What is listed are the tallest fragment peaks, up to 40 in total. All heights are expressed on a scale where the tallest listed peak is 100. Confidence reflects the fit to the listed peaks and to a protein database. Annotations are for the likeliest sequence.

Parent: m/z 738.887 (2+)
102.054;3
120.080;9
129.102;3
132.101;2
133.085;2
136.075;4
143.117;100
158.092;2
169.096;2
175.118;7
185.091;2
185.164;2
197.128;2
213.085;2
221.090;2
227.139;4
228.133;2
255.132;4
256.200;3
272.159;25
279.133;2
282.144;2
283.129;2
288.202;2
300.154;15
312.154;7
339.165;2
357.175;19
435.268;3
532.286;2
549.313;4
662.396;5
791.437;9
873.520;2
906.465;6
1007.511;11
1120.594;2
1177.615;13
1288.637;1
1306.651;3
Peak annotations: 143.12 = a1 | 272.16 = a2 | 357.18 = b3 | 300.15 = b2 | 1177.62 = y10 | 1007.51 = y8 | 791.44 = y6 | 120.08 = imm(F) | 175.12 = y1 | 906.47 = y7 | 662.40 = y5 | 549.31 = y4 | 102.05 = imm(E) | 1306.65 = y11 | 435.27 = y3 | 288.20 = y2 | 1120.59 = y9 | 158.09 = y1-17 | 532.29 = y4-17 | 228.13 = internal IN | 339.17 = b3-18 | 282.14 = b2-18 | 1288.64 = y11-18
Proposed sequence: [+57.0215]-LEGLTDEINFLR
Match probability: 80%
Neutral mass: 1475.759 Da

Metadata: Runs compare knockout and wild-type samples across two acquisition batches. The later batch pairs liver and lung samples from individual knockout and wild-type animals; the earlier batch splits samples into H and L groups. Proteins were cut into peptides with trypsin. Fragmentation type: HCD.